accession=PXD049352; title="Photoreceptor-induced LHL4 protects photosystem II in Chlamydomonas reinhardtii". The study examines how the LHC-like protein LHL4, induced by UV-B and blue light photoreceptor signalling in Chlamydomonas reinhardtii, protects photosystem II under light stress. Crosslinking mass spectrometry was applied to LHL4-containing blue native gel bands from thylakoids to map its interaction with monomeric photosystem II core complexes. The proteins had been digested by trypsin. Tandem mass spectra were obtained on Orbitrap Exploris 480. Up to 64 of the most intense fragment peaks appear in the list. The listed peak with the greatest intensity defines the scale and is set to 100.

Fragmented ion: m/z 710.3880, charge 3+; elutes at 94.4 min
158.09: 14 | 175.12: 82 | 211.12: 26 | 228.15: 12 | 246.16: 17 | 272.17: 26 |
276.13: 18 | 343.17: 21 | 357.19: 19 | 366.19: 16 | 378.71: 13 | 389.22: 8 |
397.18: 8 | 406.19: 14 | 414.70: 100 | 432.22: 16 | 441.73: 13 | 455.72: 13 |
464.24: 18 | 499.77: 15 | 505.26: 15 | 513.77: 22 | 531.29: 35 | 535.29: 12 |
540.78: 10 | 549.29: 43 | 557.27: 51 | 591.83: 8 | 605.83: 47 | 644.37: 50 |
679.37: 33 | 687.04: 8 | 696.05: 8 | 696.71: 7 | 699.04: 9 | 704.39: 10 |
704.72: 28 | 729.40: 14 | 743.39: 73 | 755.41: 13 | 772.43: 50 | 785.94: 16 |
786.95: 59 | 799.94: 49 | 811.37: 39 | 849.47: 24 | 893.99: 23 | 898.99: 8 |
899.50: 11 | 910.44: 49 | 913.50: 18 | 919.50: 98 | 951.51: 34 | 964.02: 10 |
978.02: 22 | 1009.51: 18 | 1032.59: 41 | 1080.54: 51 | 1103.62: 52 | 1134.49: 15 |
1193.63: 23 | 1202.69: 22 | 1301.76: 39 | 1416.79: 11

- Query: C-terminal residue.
  Arginine (R).

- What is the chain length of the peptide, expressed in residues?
  18 residues.

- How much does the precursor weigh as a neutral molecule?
  That works out to 2128.142 Da: (m/z − 1.00728) × 3.

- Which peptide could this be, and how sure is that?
    ARDVDRDVVAIFQLVQER (high, 99%)

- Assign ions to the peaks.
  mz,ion
175.12,y1
432.22,y3
531.29,y4
644.37,y5
772.43,y6
919.50,y7
1032.59,y8
1103.62,y9
1202.69,y10
1301.76,y11
1416.79,y12
786.95,y13 2+
893.99,y15 2+
951.51,y16 2+
228.15,b2
343.17,b3
557.27,b5
357.19,b6 2+
414.70,b7 2+
464.24,b8 2+
513.77,b9 2+
549.29,b10 2+
605.83,b11 2+
679.37,b12 2+
743.39,b13 2+
799.94,b14 2+
849.47,b15 2+
913.50,b16 2+
978.02,b17 2+
158.09,y1-NH3
755.41,y6-NH3
211.12,b2-NH3
811.37,b7-NH3
406.19,b7-NH3 2+
910.44,b8-NH3
455.72,b8-NH3 2+
1009.51,b9-NH3
505.26,b9-NH3 2+
1080.54,b10-NH3
540.78,b10-NH3 2+
1193.63,b11-NH3
704.39,precursor-H2O 3+
704.72,precursor-NH3 3+
276.13,internal FQ
389.22,internal IFQ

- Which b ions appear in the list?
  b2, b3, b5, b6, b7, b8, b9, b10, b11, b12, b13, b14, b15, b16 and b17.